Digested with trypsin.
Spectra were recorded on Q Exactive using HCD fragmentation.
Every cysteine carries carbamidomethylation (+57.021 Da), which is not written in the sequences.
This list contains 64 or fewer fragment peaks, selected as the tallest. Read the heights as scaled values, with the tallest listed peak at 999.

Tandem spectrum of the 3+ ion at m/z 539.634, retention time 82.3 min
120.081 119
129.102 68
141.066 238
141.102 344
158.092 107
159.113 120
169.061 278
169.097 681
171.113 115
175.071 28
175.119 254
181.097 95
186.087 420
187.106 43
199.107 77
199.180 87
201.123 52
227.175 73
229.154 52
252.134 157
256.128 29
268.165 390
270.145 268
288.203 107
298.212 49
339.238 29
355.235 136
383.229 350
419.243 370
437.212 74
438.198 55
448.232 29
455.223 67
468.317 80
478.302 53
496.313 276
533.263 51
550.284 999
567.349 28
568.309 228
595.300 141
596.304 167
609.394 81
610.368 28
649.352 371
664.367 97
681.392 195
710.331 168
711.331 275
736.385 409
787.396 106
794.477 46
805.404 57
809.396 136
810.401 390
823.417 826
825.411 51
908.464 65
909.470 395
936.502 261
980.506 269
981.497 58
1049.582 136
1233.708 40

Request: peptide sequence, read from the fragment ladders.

The neutral mass is 1615.880 Da for the 3+ precursor at m/z 539.634.

y-ion ladder, read starting at the C-terminus, from H2O plus a proton (19.018):
y1 175.119: +156.101 = R
y2 288.203: +113.084 = L/I
y3 419.243: +131.040 = M
y4 550.284: +131.041 = M
y5 649.352: +99.068 = V
y6 736.385: +87.033 = S
y7 823.417: +87.032 = S
y8 936.502: +113.085 = L/I
y9 1049.582: +113.080 = L/I
y11 1233.708: +184.126 = possibly A + L/I
Step from the final y ion to the whole peptide (MH+): 383.18 = an unresolved gap

b series, N-terminal residue first, counted from a proton (1.007):
b2 186.087: +185.080 = possibly A + N, or G + Q
b 455.223: +269.136 = an unresolved gap
b 568.309: +113.086 = L/I
b 681.392: +113.083 = L/I
b 794.477: +113.085 = L/I

Across the two ladders, b 186.087 to the complement of y 1233.708: 198.10 = possibly P + T
Across the two ladders, b 455.223 to the complement of y 1233.708: 71.04 = A

The steps fix <gap 185.080><gap 198.10>ALLLSSVMMLR, where a mass stands for residues that they leave open. Read L as L or I.

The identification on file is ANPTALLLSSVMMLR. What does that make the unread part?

AN weighs 185.080, for the gap of 185.080.
PT weighs 198.100, for the gap of 198.10.
The whole peptide comes to 1615.879 Da, against 1615.880 measured.

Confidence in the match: 99%
Marked peaks:
550.28  y4
823.42  y7
169.10  internal SV-H2O
186.09  b2
736.39  y6
649.35  y5
419.24  y3
383.23  internal PTAL
169.06  b2-NH3
496.31  internal PTALL
270.15  internal PTA
936.50  y8
175.12  y1
568.31  b6
681.39  b7
252.13  internal PTA-H2O
1049.58  y9
159.11  internal SV-CO
171.11  internal PT-CO
158.09  a2
288.20  y2
664.37  b7-NH3
181.10  internal PT-H2O
199.18  internal LL-CO
609.39  internal PTALLL
199.11  internal PT
437.21  b5-H2O
227.18  internal LL
455.22  b5
805.40  y7-H2O
438.20  b5-NH3
201.12  internal LS
533.26  y4-NH3
298.21  internal ALL
794.48  b8
187.11  internal SV
1233.71  y11
175.07  internal SS